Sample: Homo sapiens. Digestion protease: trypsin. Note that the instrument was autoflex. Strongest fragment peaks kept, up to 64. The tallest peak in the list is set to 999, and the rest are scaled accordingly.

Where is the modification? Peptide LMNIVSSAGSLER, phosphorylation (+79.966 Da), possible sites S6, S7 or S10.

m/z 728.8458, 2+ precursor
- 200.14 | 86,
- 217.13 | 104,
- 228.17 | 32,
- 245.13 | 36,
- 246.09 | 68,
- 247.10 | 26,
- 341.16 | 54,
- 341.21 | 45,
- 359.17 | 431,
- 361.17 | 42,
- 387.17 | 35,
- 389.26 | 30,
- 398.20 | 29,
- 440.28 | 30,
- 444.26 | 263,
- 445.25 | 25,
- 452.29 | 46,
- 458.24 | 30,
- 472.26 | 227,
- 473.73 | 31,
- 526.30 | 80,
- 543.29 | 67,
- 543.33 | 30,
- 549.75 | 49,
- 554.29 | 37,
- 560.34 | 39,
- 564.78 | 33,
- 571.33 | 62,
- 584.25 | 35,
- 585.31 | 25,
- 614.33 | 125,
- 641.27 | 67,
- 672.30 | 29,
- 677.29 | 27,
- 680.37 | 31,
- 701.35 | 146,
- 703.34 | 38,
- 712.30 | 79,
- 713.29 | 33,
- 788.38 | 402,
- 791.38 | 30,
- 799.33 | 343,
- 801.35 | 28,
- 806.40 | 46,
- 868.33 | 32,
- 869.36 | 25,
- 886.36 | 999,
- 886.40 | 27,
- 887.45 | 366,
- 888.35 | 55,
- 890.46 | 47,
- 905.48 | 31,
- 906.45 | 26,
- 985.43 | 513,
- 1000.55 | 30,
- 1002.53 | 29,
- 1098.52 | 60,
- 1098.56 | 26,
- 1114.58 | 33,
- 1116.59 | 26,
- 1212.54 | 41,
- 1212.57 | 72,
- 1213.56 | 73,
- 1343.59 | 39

S10 accounts for y4 at 584.25, y5 at 641.27 and y6 at 712.30, which S7 cannot do. y5 at 641.27, y6 at 712.30 and y7 at 799.33 will fit S10 but will not fit S6. S10 bears the modification, and the peptide is LMNIVSSAGS(+79.97)LER.

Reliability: 0.99
Annotation: 217.13 -> a2, 245.13 -> b2, 246.09 -> int. MN, 359.17 -> b3, 458.24 -> int. MNIV, 472.26 -> b4, 543.29 -> y5-H3PO4, 543.33 -> a5, 554.29 -> b5-NH3, 571.33 -> b5, 584.25 -> y4, 614.33 -> y6-H3PO4, 641.27 -> y5, 672.30 -> y12++, 701.35 -> y7-H3PO4, 712.30 -> y6, 788.38 -> y8-H3PO4, 799.33 -> y7, 886.36 -> y8, 887.45 -> y9-H3PO4, 985.43 -> y9, 1000.55 -> y10-H3PO4, 1098.52 -> y10, 1114.58 -> y11-H3PO4, 1212.57 -> y11, 1343.59 -> y12